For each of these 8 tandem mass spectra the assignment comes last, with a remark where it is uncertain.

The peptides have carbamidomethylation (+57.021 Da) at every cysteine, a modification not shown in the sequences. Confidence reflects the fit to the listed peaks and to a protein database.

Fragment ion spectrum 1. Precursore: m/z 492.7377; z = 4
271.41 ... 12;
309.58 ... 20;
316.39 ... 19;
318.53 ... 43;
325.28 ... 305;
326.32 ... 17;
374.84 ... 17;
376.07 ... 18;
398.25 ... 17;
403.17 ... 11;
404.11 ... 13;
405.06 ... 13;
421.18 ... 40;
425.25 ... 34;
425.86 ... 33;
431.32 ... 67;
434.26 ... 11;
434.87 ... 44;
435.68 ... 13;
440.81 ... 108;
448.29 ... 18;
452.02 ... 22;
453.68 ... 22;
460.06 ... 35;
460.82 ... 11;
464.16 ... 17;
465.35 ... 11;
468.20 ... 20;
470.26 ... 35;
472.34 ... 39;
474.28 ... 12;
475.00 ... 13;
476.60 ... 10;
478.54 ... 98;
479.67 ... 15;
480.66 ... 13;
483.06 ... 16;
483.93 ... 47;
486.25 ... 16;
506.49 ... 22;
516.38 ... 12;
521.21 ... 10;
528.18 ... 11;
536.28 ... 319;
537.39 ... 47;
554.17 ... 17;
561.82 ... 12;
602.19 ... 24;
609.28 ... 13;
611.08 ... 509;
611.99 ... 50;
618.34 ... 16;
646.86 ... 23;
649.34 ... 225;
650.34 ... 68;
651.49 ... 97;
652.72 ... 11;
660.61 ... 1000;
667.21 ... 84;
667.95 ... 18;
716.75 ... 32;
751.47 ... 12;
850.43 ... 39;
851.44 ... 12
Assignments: y3 at 421.18; y4 at 536.28; y5 at 649.34; y5++ at 325.28; y7++ at 431.32; y11++ at 667.21; b3 at 452.02; b7 at 850.43; b7++ at 425.86; b10++ at 611.08; b11++ at 660.61; b12+++ at 478.54; b11-H2O++ at 651.49; b8-H3PO4++ or b11+++ at 440.81; y4 iso1 at 537.39; y5 iso1 at 650.34; b7 iso1 at 851.44
Sequence: NRT(ph)PSDVKELVLDNCK
Confidence: very likely
Not ruled out: NRTPS(ph)DVKELVLDNCK (long shot)
The peaks do not settle the modification site.
Cleavages seen: 8 of 15
Source protein: Acidic leucine-rich nuclear phosphoprotein 32 family member A (Anp32a, O35381)
Precursor neutral mass: 1966.922 Da

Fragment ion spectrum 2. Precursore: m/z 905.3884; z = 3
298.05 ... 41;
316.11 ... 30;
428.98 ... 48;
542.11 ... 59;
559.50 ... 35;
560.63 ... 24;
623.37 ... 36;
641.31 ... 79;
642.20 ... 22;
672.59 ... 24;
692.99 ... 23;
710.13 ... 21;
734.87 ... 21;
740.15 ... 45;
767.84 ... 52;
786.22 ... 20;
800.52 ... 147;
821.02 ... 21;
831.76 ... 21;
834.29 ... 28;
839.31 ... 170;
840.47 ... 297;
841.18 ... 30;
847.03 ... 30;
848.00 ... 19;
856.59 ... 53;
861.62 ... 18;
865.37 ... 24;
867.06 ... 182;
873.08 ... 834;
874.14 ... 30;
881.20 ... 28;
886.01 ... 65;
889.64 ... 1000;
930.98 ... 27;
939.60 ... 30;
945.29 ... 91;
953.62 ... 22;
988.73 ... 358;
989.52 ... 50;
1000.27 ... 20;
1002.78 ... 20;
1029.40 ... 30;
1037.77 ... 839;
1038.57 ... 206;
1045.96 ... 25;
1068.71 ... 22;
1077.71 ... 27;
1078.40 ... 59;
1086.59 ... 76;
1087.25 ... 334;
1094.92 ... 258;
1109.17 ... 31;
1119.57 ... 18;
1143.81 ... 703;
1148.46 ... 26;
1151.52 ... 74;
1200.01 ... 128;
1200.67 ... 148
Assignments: y15++ at 889.64; y18++ at 1087.25; y19++ at 1143.81; y20++ at 1200.01; y20+++ at 800.52; y22+++ at 867.06; b3 at 316.11; b4 at 428.98; b6 at 641.31; y17-H3PO4++ at 988.73; y19-H3PO4++ at 1094.92; y21-H3PO4++ at 1200.67; b3-H2O at 298.05; b7-H3PO4 at 710.13; b8-H3PO4 at 839.31; b18-H3PO4++ at 1029.40; y15-H3PO4++ or y14++ at 840.47; y16-NH3++ or y16-H2O++ at 945.29; y17++ or y18-H3PO4++ at 1037.77; p-H3PO4+++ at 873.08; b6 iso1 at 642.20
Sequence: DTVIIVS(ph)EPS(ph)EDEESHDLPSVTR
Confidence: toss-up
Not ruled out: DTVIIVS(ph)EPSEDEES(ph)HDLPSVTR (long shot); DTVIIVSEPS(ph)EDEES(ph)HDLPSVTR (long shot)
The peaks do not settle the modification site.
Source protein: SWI/SNF-related matrix-associated actin-dependent regulator of chromatin subfamily A containing DEAD/H box 1 (Smarcad1, Q04692)
Precursor neutral mass: 2713.143 Da

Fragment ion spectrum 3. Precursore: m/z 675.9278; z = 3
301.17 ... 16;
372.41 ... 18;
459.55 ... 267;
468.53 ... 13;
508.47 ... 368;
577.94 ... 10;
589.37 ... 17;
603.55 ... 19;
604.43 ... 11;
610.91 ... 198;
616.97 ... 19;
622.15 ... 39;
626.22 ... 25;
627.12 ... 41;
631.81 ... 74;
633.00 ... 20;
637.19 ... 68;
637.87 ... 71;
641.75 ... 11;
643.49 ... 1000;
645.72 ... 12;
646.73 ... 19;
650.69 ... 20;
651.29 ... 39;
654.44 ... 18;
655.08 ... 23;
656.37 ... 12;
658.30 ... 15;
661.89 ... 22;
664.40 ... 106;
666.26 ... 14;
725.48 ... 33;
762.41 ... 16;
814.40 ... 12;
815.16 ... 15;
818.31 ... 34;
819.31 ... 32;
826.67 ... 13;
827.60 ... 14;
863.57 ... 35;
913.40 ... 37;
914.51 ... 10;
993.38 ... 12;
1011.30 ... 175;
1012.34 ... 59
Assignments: y8++ at 508.47; y14++ at 863.57; b8 at 1011.30; y5-H3PO4 at 664.40; b8-H3PO4 at 913.40; y8-H3PO4++ or y7++ at 459.55; p-H3PO4+++ at 643.49; b8-H3PO4 iso1 at 914.51; b8 iso1 at 1012.34
Sequence: YHGHS(ph)M(ox)SDPGVS(ph)YRTR
Confidence: toss-up
Not ruled out: YHGHS(ph)M(ox)SDPGVSY(ph)RTR (long shot); YHGHS(ph)M(ox)SDPGVSYRT(ph)R (long shot); YHGHSM(ox)S(ph)DPGVS(ph)YRTR (long shot)
The peaks do not settle the modification site.
Precursor neutral mass: 2024.762 Da

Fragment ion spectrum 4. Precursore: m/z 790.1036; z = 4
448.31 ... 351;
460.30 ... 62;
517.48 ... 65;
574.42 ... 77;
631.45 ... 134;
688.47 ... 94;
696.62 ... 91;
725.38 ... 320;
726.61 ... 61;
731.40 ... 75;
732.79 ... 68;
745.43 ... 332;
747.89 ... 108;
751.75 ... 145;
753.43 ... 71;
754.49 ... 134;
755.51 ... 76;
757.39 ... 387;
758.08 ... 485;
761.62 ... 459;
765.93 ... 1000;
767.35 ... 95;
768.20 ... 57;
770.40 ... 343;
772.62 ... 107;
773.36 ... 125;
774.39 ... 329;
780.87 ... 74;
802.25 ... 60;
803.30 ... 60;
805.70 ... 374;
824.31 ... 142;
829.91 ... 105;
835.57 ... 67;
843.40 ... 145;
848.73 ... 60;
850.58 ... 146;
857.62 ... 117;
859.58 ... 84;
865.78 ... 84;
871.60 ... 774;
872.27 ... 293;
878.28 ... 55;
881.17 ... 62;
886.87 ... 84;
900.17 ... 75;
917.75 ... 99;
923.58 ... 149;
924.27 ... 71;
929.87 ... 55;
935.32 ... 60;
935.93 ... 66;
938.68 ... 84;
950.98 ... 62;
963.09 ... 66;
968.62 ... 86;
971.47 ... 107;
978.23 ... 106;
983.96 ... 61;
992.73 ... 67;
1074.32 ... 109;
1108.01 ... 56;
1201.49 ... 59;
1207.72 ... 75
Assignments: y6 at 460.30; y8 at 574.42; y9 at 631.45; y10 at 688.47; y11 at 745.43; y12 at 802.25; y13 at 859.58; y19 at 1201.49; y27++ at 1074.32; y29+++ at 773.36; y30+++ at 805.70; y32+++ at 871.60; b27+++ at 843.40; b4-H3PO4 at 448.31; b17-H3PO4++ at 929.87; b7-NH3 or b26+++ at 824.31; p-H3PO4++++ at 765.93
Sequence: RAHT(ph)PTPGIYM(ox)GRPTHSGGGGGGGGGGGGGGGGGGR
Confidence: toss-up
Not ruled out: RAHTPT(ph)PGIYM(ox)GRPTHSGGGGGGGGGGGGGGGGGGR (long shot); RAHTPTPGIYM(ox)GRPTHS(ph)GGGGGGGGGGGGGGGGGGR (long shot)
The peaks do not settle the modification site.
Source protein: Transformer-2 protein homolog alpha (Tra2a, E9QP00)
Precursor neutral mass: 3156.385 Da

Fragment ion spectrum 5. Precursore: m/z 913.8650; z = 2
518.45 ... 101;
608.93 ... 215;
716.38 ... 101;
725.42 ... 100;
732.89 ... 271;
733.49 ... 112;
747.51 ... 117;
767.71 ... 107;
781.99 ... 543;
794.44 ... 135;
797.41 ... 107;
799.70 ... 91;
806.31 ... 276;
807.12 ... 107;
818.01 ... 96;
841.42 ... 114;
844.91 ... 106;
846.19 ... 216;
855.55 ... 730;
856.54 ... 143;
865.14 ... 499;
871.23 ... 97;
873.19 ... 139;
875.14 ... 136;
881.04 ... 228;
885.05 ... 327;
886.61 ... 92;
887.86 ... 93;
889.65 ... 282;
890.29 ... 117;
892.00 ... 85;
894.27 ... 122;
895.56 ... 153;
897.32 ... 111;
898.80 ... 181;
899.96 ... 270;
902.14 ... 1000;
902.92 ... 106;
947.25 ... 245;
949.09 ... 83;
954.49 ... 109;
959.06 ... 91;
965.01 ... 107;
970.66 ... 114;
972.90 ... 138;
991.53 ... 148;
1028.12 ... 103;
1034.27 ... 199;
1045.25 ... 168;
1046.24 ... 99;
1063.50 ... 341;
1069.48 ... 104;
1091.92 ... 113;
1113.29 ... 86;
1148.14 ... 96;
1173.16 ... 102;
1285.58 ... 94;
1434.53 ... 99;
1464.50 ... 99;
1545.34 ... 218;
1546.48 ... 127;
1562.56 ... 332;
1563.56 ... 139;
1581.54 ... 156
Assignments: b9 at 1045.25; b10 at 1173.16; b13 at 1562.56; b13++ at 781.99; b14++ at 855.55; b9-H3PO4 at 947.25; b13-H3PO4 at 1464.50; b13-H3PO4++ at 732.89; p-H3PO4++ at 865.14; b9 iso1 at 1046.24; b13 iso1 at 1563.56
Sequence: CS(ph)DSGEEAEKEFIFV
Confidence: very likely
Not ruled out: CSDS(ph)GEEAEKEFIFV (long shot)
The peaks do not settle the modification site.
Cleavages seen: 4 of 14
Source protein: F-actin-uncapping protein LRRC16A (Carmil1, Q6EDY6)
Precursor neutral mass: 1825.715 Da

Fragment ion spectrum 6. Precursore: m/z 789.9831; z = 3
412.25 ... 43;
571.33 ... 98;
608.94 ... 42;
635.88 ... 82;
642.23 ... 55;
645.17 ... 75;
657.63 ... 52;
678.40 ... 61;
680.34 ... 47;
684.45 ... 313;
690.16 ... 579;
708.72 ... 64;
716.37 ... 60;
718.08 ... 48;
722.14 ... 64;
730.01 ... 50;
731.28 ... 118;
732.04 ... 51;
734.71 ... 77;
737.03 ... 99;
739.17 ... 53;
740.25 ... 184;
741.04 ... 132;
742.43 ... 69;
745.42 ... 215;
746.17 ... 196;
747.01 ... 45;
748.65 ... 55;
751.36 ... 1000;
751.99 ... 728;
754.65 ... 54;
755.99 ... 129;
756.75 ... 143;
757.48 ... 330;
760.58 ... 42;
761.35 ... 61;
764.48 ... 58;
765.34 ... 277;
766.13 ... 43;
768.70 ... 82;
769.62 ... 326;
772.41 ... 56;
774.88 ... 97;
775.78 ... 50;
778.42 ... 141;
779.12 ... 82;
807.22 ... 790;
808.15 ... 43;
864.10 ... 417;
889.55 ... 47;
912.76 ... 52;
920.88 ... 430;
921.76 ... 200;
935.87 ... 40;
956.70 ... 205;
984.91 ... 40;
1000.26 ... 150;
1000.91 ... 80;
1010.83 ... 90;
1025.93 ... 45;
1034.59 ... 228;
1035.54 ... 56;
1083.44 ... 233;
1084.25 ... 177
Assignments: y8++ at 571.33; y12++ at 807.22; y13++ at 864.10; y14++ at 920.88; y15++ at 956.70; y16++ at 1000.26; y17++ at 1083.44; b6 at 642.23; y9-H2O++ at 635.88; y17-H3PO4++ at 1034.59; y17-H3PO4+++ at 690.16; b14-H3PO4++ at 768.70; p-H3PO4+++ at 757.48
Sequence: TTS(ph)SANNPNLM(ox)YQDECDRR
Confidence: likely
Not ruled out: TTSS(ph)ANNPNLM(ox)YQDECDRR (long shot)
The peaks do not settle the modification site.
Source protein: Probable ATP-dependent RNA helicase DDX17 (Ddx17, Q501J6)
Precursor neutral mass: 2366.927 Da

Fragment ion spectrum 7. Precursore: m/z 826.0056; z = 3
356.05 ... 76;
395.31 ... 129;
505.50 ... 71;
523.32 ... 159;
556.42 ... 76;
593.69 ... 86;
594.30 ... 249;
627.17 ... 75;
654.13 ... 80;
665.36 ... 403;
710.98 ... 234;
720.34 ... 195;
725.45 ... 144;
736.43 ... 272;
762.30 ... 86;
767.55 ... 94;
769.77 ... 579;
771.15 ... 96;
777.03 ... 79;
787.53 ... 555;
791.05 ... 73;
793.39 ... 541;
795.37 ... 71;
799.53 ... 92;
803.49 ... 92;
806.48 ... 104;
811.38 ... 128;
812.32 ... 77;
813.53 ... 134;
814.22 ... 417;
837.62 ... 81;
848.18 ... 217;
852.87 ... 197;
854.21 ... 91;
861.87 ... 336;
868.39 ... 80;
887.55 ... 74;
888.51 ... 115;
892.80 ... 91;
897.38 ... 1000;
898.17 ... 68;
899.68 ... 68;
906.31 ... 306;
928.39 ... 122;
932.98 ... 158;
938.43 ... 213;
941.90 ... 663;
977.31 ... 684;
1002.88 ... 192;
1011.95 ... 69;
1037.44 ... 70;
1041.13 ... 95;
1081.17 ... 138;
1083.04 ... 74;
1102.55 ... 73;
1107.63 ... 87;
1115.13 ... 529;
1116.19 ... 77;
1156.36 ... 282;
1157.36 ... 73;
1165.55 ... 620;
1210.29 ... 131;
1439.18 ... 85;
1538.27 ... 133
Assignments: y3 at 395.31; y4 at 523.32; y5 at 594.30; y6 at 665.36; y7 at 736.43; y9 at 938.43; y10 at 1037.44; y19++ at 1011.95; y21++ at 1083.04; b10 at 1081.17; b11 at 1210.29; b14++ at 720.34; b15++ at 769.77; b18++ at 906.31; b19++ at 941.90; b20++ at 977.31; b22++ at 1115.13; b23++ at 1165.55; y19-H2O++ at 1002.88; b5-H3PO4 at 356.05; b7-H3PO4 at 654.13; b16-H3PO4++ at 771.15; b16-H2O++ at 811.38; b17-H2O++ at 861.87; b18-H2O++ at 897.38; b19-H3PO4++ at 892.80; b19-H2O++ at 932.98; b23-H2O++ at 1156.36; b9-H3PO4 or y17-H2O++ at 854.21; y18++ or b20-H3PO4++ at 928.39; p-H3PO4+++ at 793.39
Sequence: S(ph)GSAAS(ph)MAEEEASAVTTAAAQFTK
Confidence: toss-up
Not ruled out: SGS(ph)AAS(ph)MAEEEASAVTTAAAQFTK (long shot); S(ph)GS(ph)AASMAEEEASAVTTAAAQFTK (long shot)
The peaks do not settle the modification site.
Source protein: Chromodomain-helicase-DNA-binding protein 8 (Chd8, Q09XV5)
Precursor neutral mass: 2474.995 Da

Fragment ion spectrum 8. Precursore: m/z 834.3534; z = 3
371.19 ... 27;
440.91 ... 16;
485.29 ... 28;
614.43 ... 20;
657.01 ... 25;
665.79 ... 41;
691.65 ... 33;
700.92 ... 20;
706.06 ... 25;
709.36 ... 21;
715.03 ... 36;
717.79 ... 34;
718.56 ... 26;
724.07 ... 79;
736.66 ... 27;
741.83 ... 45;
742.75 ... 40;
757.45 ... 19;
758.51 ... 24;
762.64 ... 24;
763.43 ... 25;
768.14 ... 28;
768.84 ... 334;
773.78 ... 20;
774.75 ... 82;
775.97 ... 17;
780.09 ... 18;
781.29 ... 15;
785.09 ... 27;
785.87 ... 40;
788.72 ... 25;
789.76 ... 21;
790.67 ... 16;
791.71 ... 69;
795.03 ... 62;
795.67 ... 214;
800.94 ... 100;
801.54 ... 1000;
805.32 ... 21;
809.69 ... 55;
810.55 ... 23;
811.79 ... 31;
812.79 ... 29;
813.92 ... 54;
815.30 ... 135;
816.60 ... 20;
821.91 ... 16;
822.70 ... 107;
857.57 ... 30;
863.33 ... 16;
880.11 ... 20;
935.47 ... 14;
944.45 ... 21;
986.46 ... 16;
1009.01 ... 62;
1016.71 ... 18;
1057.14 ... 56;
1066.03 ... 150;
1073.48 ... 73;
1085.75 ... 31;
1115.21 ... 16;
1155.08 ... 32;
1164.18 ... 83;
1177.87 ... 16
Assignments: y3 at 371.19; y4 at 485.29; b13++ at 715.03; b14++ at 758.51; b15++ at 822.70; b18++ at 1009.01; b19++ at 1066.03; b21++ at 1164.18; b14-H3PO4++ at 709.36; b15-H3PO4++ at 773.78; p-H3PO4+++ at 801.54
Sequence: SREQSSEASET(ph)GVSENEENPVR
Confidence: toss-up
Not ruled out: SREQSSEAS(ph)ETGVSENEENPVR (long shot); SREQS(ph)SEASETGVSENEENPVR (long shot); SREQSS(ph)EASETGVSENEENPVR (long shot)
The peaks do not settle the modification site.
Precursor neutral mass: 2500.038 Da

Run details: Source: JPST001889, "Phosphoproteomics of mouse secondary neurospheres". Species: Mus musculus. The digestion used trypsin. Instrument = LTQ Orbitrap. Fragment m/z values are accurate only to about 0.5.